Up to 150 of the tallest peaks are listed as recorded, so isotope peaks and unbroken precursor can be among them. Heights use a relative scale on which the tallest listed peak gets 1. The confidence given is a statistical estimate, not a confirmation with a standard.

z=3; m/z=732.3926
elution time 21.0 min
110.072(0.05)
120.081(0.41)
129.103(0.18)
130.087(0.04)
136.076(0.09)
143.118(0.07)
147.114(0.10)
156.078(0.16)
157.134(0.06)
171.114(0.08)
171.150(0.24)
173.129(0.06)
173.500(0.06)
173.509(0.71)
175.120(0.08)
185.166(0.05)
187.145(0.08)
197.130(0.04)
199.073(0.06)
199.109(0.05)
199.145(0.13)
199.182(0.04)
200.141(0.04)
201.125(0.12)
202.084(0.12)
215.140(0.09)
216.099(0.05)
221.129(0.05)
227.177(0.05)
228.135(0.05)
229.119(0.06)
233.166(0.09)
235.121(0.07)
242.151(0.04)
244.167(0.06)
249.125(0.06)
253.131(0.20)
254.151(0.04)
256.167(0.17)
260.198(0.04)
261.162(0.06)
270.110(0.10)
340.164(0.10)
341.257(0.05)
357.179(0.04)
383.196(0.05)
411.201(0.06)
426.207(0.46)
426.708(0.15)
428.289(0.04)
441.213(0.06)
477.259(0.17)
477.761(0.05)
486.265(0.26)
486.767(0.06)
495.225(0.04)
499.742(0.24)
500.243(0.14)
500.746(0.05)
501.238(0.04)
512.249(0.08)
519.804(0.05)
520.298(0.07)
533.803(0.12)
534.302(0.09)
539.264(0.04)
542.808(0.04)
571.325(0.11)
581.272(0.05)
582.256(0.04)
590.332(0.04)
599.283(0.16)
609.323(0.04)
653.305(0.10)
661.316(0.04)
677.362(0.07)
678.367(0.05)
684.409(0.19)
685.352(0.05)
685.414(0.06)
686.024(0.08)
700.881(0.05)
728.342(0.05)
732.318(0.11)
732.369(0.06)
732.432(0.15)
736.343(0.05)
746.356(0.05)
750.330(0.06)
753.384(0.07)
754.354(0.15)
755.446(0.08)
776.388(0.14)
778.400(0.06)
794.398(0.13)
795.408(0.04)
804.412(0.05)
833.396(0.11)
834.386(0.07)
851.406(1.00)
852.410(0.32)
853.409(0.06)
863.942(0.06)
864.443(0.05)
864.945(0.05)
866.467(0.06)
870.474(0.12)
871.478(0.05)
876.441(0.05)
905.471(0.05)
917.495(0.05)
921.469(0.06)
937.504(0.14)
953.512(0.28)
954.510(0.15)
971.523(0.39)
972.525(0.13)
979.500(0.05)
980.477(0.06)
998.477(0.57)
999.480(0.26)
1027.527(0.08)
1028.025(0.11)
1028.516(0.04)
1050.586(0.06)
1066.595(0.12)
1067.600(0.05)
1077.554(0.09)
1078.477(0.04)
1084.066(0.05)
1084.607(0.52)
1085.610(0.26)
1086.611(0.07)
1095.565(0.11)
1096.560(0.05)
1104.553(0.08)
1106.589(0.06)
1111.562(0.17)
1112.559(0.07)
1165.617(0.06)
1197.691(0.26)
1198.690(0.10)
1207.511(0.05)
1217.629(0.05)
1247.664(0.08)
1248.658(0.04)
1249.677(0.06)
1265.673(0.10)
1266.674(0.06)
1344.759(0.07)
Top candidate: KQNTVIADTLIFPTNQASPH - firm, 99%
PTMs: none; Formula: C97H155N27O31; Mass error: +8.1 ppm; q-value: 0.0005; Protein's organism: Saccharomyces cerevisiae; Precursor neutral mass: 2194.156 Da; Residues whose order the peaks leave open: K1-V5
Peak assignments: 110.072 = Imm-H; 120.081 = Imm-F; 156.078 = y(1); 171.114 = int PT-CO; 173.129 = int TV-CO; 187.145 = int TL-CO; 197.130 = int TL-H2O; 199.109 = int PT; 199.182 = int LI-CO; 201.125 = int TV; 215.140 = int TL; 216.099 = int NT; 227.177 = int LI; 233.166 = int IF-CO; 235.121 = y(2)-H2O; 253.131 = y(2); 261.162 = int IF; 340.164 = y(3); 411.201 = y(4); 426.207 = y(8)++; 426.708 = y(8)++ isotope; 441.213 = int PTNQ; 477.259 = b(9)-H2O++; 477.761 = b(9)-H2O++ isotope; 486.265 = b(9)++; 486.767 = b(9)++ isotope; 499.742 = y(9)++; 500.243 = y(9)++ isotope; 500.746 = y(9)++ 2nd isotope; 512.249 = int PTNQA; 533.803 = b(10)-H2O++; 534.302 = b(10)-H2O++ isotope; 539.264 = y(5); 542.808 = b(10)++; 571.325 = b(5); 599.283 = int PTNQAS; 653.305 = y(6); 684.409 = b(6); 685.414 = b(6) isotope; 736.343 = y(7)-H2O; 754.354 = y(7); 755.446 = b(7); 804.412 = y(15)-NH3++; 833.396 = y(8)-H2O; 834.386 = y(8)-NH3; 851.406 = y(8); 852.410 = y(8) isotope; 853.409 = y(8) 2nd isotope; 870.474 = b(8); 871.478 = b(8) isotope; 953.512 = b(9)-H2O; 954.510 = b(9)-H2O isotope; 971.523 = b(9); 972.525 = b(9) isotope; 998.477 = y(9); 999.480 = y(9) isotope; 1066.595 = b(10)-H2O; 1067.600 = b(10)-H2O isotope; 1084.607 = b(10); 1085.610 = b(10) isotope; 1086.611 = b(10) 2nd isotope; 1111.562 = y(10); 1112.559 = y(10) isotope; 1197.691 = b(11); 1198.690 = b(11) isotope; 1344.759 = b(12)

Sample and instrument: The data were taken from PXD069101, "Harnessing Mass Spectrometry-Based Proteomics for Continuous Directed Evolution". This sample is of Saccharomyces cerevisiae origin. Recorded for this sample: method: nano C18 LC, Orbitrap Fusion DDA, label-free. Proteins were proteolysed with trypsin. Precursor fragmentation: HCD.